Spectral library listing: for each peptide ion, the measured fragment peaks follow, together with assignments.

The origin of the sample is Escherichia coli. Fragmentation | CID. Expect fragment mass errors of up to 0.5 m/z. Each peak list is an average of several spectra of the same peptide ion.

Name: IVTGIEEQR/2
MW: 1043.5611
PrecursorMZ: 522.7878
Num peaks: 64
175.40 2
185.10 11 a2
213.20 15 b2
270.30 1
272.20 3
277.20 4
303.30 6 y2
314.30 4 b3
337.70 2
353.50 2
371.40 3 b4
383.30 1
384.60 2
385.40 1
408.20 3
414.30 6 y3-H2O
416.90 41 y7²⁺
423.30 4
432.30 9 y3
433.40 1 y3 isotope
440.70 2
443.20 1
448.30 2
449.60 1
456.40 3 a5
457.50 10 y8-H2O²⁺
466.30 6
478.40 10
482.00 2
483.00 3
484.20 11 b5
485.50 3
487.00 3
488.20 5
489.10 1
490.20 1
491.40 3
561.20 40 y4
562.20 5 y4 isotope
590.30 2
594.20 3
595.40 3 b6-H2O
613.50 3 b6
624.50 1
646.00 4
647.70 2
668.60 3
674.30 10 y5
675.30 3 y5 isotope
707.40 1
717.40 1
724.20 5
725.50 2
726.50 1
731.40 20 y6
732.40 8 y6 isotope
742.50 2 b7
766.40 10
767.40 17
814.50 2
832.40 100 y7
833.40 34 y7 isotope
842.50 4 a8
931.70 2
Match probability: 99%

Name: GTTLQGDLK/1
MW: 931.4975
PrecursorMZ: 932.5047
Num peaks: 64
301.20 5
355.10 5
375.30 5
396.30 6
414.10 13 y4-H2O
432.30 21 y4
454.30 4
465.30 7
483.20 7
491.20 4
497.30 6
501.10 6
507.10 13
509.20 8
515.20 5
524.30 6
525.20 8
527.20 8
542.30 10 y5-H2O
543.30 20
544.30 5
545.20 5
560.30 16 y5
561.40 4 y5 isotope
592.40 5
593.20 5
610.50 5
611.20 6
619.30 9
620.20 16
621.30 5
622.20 7
637.20 26
638.20 19
639.30 5
640.30 7
655.20 33 b7-H2O
656.20 9 b7-H2O isotope
673.20 40 y6 or b7
674.30 11
706.30 5
724.30 7
732.30 7
733.30 9
740.40 5
741.40 5
750.20 31
751.30 13
768.20 36 b8-H2O
769.30 11 b8-H2O isotope
774.30 21 y7
775.40 5 y7 isotope
786.30 24 b8
787.40 7 b8 isotope
853.40 5
870.40 7
879.50 6
888.40 10
889.50 5
896.30 14
897.50 12
914.40 100 precursor-H2O
915.40 52
916.50 9
Match probability: 99%

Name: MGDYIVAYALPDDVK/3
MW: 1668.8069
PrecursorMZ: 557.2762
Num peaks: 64
246.30 2 y2
287.30 3
328.40 3
343.70 3 y6²⁺
375.80 4 b7²⁺
399.40 2
427.40 3
439.40 3
443.60 2
444.90 5
457.30 20 b8²⁺
460.90 13 y8²⁺
476.00 2
476.30 2 y4
481.80 2
491.30 2
492.80 51 b9²⁺
493.40 7
496.40 5 y9²⁺
498.40 2
501.10 2
507.90 4
522.10 2
530.30 3
532.00 2
573.30 100 y5
574.20 19 y5 isotope
580.20 5 b5
581.60 2
591.30 3
599.00 2
603.30 3
614.00 3
615.50 2
619.70 2
624.90 4
635.40 2
672.20 2
679.40 13 b6
680.50 3 b6 isotope
686.40 33 y6
687.40 9 y6 isotope
699.00 2
703.40 2
710.50 2
712.90 2
713.70 2
722.50 3
750.40 28 b7
751.40 7 b7 isotope
757.40 25 y7
758.40 7 y7 isotope
762.60 5
778.80 2
913.50 17 b8
914.60 7 b8 isotope
920.50 7 y8
921.60 3 y8 isotope
966.60 4
984.50 48 b9
985.40 19 b9 isotope
986.60 3
991.60 3 y9
1097.50 3 b10
Match probability: 99%

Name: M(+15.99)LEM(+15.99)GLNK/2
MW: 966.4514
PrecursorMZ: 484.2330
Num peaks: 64
169.20 4
197.10 3
225.90 5
233.20 11 a2
244.10 3
261.20 17 b2 or y2
380.20 3
390.20 10 b3
397.80 9
412.00 3
416.10 2
420.60 11
421.30 4
424.90 3
427.40 3
428.80 21
429.80 7
430.40 4
431.40 9 y4
432.20 2 y4 isotope
435.10 3
438.30 3
439.40 3
442.90 8
443.90 12
445.20 3
449.20 3
450.20 2
452.40 100
453.50 8
454.80 4
457.60 3
461.90 11
462.50 6
463.30 4
466.50 17
467.50 7
469.10 3
470.30 4
473.00 5
475.00 71 precursor-H2O²⁺
476.00 18
532.30 6
537.00 3
578.30 15 y5
579.30 6 y5 isotope
643.50 5
644.20 3
688.30 4
689.40 6
690.40 4
707.40 47 y6
708.40 15 y6 isotope
709.30 3
710.30 2
717.50 8
718.50 3
757.20 2
759.40 4
820.40 4 y7
821.40 11 b7
822.40 6 b7 isotope
830.30 5
831.40 2
Match probability: 99%

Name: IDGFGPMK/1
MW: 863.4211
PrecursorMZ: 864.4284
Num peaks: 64
318.00 2
331.20 2
357.20 3
375.20 8 y3
403.10 2
414.10 3
417.20 2
431.10 2
432.20 12 y4
433.20 2 y4 isotope
444.20 3
472.20 3
488.20 2
489.10 3
490.30 3
502.20 2
516.20 2
530.20 2
531.20 2
534.10 2
553.20 2
560.10 3
569.20 2
571.20 2
579.30 4
580.30 2
585.20 2
587.30 5
601.20 5
602.20 4
603.20 4
605.30 3
611.30 2
618.30 2
619.30 2
629.20 5
630.30 3
636.20 100 y6
637.20 18 y6 isotope
647.20 3
672.20 2
673.10 3
682.20 3
689.30 2
690.20 3
699.20 2
700.30 12 b7-H2O
701.30 3 b7-H2O isotope
718.30 7
719.10 3
736.30 3
751.20 4
773.30 3
785.30 5
798.60 5
799.50 6
800.50 3
828.30 4
829.30 4
844.30 2
845.30 4
846.30 34 precursor-H2O
847.30 16
848.30 4
Match probability: 99%

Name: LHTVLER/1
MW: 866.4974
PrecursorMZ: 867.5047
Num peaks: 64
251.20 12 b2
290.40 8
308.30 4
316.30 11
334.20 21
335.20 4
348.30 6
352.20 21 b3
389.10 7
400.30 7
405.10 5
406.40 4
407.30 4
415.40 7
417.40 6
433.10 24
434.20 9
451.20 18 b4
516.20 7
518.20 7
519.30 4
536.30 10 a5
537.30 8
545.40 4
546.30 30 b5-H2O
547.20 9 b5-H2O isotope
562.20 6
564.30 40 b5
565.20 9 b5 isotope
580.40 14
581.20 4
582.40 5
599.20 7
600.40 8
617.30 17 y5
647.60 4
648.50 6
649.40 7
657.50 5
665.50 11
675.30 54 b6-H2O
676.40 22 b6-H2O isotope
692.60 5
693.30 57 b6
694.30 20 b6 isotope
710.30 4
737.50 5
754.50 6
789.40 20
790.50 9
805.50 13
807.30 24
808.60 11
814.40 5
815.30 11
821.50 6
823.30 55
824.40 17
831.60 7
832.30 35
833.50 17
849.40 100 precursor-H2O
850.40 88
851.40 16
Match probability: 99%